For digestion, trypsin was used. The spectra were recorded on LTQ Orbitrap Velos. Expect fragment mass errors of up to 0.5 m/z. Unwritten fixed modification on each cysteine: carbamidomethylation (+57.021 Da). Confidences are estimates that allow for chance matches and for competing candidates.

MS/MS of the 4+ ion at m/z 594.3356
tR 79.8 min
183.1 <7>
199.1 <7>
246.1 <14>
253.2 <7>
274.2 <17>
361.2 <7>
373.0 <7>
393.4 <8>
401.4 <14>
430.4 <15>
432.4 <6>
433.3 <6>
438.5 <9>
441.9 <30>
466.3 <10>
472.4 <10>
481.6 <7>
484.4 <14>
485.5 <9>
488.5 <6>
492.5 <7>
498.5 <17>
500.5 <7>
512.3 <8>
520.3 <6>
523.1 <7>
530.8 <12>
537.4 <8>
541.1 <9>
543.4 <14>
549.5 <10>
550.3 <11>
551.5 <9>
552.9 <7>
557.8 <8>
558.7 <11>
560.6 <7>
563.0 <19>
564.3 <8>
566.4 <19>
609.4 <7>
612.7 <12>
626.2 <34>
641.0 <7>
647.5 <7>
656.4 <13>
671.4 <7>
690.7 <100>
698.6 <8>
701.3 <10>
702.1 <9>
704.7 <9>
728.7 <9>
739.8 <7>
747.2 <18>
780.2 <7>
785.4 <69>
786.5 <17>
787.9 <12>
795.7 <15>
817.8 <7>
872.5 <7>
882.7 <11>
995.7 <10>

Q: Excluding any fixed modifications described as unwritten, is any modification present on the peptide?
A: Negative.

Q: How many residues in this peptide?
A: Length: 20 residues.

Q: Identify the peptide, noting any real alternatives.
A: {"SWRPEEPIEVIRPEIAALIR": 0.99}

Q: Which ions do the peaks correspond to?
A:
401.4 → y3
472.4 → y4
543.4 → y5
882.7 → y8
626.2 → y11^2+
690.7 → y12^2+
701.3 → y18^3+
274.2 → b2
430.4 → b3
995.7 → b8
563.0 → b9^2+
612.7 → b10^2+
246.1 → a2
393.4 → b6^2+ or y7^2+
441.9 → b7^2+ or y8^2+
530.8 → y14^3+ or b13^3+
656.4 → y6 or b5
747.2 → y13^2+ or b12^2+
785.4 → y7 or b6
795.7 → y14^2+ or b13^2+

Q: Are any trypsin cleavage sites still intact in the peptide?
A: None present.

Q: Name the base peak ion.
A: mz=690.7; ion=y12^2+; description=the last 12 residues (EVIRPEIAALIR), charge 2+